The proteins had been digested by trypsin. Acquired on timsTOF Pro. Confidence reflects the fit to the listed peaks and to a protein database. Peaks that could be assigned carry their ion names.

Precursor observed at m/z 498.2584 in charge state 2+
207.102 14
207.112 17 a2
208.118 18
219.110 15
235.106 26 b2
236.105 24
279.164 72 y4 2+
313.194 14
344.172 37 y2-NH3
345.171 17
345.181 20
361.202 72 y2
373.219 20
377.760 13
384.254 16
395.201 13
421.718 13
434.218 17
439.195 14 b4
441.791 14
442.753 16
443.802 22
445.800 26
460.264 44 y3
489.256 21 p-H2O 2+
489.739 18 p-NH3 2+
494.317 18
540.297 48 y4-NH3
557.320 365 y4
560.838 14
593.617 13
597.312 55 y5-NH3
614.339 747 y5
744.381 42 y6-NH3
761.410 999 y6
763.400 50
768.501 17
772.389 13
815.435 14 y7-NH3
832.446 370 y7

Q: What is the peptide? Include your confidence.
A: YAFGPVWR, probability 99%

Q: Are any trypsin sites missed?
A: None were missed.

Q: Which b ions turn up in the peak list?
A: b2 and b4.

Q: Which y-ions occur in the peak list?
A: y2, y3, y4, y5, y6 and y7.

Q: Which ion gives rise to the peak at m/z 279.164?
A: For m/z 279.164, the assignment is y4 2+: the last 4 residues (PVWR), charge 2+.